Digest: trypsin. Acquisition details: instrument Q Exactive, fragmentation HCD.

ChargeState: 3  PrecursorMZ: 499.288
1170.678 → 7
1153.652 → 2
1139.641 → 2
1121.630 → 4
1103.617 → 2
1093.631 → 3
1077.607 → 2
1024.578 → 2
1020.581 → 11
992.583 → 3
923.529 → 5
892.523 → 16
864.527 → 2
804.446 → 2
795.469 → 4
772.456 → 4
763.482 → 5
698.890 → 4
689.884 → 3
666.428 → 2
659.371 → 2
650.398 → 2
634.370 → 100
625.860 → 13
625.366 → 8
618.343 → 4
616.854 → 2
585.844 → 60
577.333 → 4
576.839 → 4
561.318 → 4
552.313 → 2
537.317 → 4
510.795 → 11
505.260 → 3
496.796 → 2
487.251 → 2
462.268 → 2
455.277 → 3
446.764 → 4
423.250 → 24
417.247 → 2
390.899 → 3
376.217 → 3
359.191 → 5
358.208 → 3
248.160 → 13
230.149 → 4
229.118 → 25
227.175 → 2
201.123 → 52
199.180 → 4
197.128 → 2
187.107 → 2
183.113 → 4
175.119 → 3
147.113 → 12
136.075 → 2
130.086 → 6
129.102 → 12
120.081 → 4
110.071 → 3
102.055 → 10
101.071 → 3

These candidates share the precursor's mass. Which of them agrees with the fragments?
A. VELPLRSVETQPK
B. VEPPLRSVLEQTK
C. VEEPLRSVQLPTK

Answer: B

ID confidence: high
Fragment assignments: immonium Q (101.071), immonium E (102.055), y1-H2O (129.102), y1-NH3 (130.086), y1 (147.113), SV internal (187.107), a2 (201.123), b2 (229.118), y2-H2O (230.149), y2 (248.160), y3-H2O (358.208), y3-NH3 (359.191), y3 (376.217), y10+++ (390.899), y11+++ (423.250), y4-H2O (487.251), y4 (505.260), y9++ (537.317), y10-H2O++ (576.839), y10-NH3++ (577.333), y10++ (585.844), y5 (618.343), y11-H2O++ (625.366), y11-NH3++ (625.860), y11++ (634.370), PPLRSV internal (650.398), PLRSVL internal (666.428), y12-H2O++ (689.884), y12++ (698.890), y7 (804.446), y10-NH3 (1153.652), y10 (1170.678)